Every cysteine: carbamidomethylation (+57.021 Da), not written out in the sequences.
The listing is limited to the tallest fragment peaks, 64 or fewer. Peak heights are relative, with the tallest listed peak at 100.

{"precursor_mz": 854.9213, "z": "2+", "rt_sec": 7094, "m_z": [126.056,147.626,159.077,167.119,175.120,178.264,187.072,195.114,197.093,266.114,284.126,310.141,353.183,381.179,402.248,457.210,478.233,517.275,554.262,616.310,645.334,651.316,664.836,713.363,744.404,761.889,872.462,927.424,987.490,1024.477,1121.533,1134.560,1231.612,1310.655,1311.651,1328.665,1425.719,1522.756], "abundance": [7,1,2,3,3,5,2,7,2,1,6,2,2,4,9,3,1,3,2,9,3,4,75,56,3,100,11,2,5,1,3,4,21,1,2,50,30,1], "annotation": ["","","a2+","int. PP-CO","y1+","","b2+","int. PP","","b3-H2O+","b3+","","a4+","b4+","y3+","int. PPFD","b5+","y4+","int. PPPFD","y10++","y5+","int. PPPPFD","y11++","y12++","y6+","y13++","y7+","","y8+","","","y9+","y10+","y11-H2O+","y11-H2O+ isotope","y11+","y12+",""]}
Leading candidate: DAPPPPFDQVQDQVR
Match confidence: firm, 99%
Next best: none close
Modified residues: none; Matched intensity: 94%; Bonds covered: 12 of 14; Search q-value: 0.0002; Taxon: Rhizobium etli; Residues the ladder does not order: D1-A2, Q13-V14

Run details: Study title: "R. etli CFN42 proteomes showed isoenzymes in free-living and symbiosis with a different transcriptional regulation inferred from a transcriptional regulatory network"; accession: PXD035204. The sample material stems from Rhizobium etli CFN 42. Protein cleavage by trypsin. Fragmentation was carried out by HCD, with LTQ as the instrument.